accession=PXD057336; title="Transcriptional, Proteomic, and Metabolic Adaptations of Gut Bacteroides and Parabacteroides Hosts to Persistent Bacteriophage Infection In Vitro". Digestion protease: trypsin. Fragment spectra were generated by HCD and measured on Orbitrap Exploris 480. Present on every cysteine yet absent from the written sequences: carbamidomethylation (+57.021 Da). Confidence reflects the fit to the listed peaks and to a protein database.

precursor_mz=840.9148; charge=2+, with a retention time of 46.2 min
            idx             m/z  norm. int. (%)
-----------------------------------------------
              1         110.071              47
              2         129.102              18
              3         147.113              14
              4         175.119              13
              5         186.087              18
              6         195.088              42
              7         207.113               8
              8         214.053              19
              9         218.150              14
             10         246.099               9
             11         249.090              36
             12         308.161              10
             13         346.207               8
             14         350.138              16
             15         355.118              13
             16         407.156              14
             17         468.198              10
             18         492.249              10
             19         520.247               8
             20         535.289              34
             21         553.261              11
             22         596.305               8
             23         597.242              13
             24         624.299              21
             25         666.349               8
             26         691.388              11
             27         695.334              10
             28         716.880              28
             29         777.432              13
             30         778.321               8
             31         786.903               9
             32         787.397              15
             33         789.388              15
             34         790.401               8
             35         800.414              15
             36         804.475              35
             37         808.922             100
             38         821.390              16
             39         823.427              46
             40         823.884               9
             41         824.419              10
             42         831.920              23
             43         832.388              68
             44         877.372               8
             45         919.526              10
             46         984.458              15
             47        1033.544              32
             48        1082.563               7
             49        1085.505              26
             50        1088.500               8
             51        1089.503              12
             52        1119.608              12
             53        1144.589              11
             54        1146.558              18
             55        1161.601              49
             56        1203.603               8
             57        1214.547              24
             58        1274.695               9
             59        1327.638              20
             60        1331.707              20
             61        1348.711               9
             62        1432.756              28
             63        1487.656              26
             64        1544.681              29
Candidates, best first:
1. TM[+15.9949]TGIQNDLRPGYAK, probability 0.90
Precursor error: -9.0 ppm
Share of listed intensity explained: 44%
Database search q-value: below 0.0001
Measured neutral mass: 1679.815 Da
Order not shown by the fragments: N7-D8, P11-Y13
Peak annotations:
- 147.113: y1
- 218.150: y2
- 535.289: y5
- 691.388: y6
- 804.475: y7
- 1033.544: y9
- 1161.601: y10
- 1274.695: y11
- 1331.707: y12
- 1432.756: y13
- 716.880: y13(2+)
- 790.401: y14(2+)
- 249.090: b2
- 350.138: b3
- 407.156: b4
- 520.247: b5
- 877.372: b8
- 1146.558: b10
- 129.102: y1-H2O
- 1082.563: b10-CH4SO
- 492.249: a5
- 808.922: precursor-CH4SO(2+)
- 831.920: precursor-H2O(2+)
Looks chimeric with: HGCLETYCSATGVAR, charge 2, m/z 841.37; its peaks: y1 175.119, b2 195.088, b3 355.118, b5 597.242, y8 821.390, y9 984.458, y10 1085.505, y11 1214.547, y12 1327.638, y13 1487.656, y14 1544.681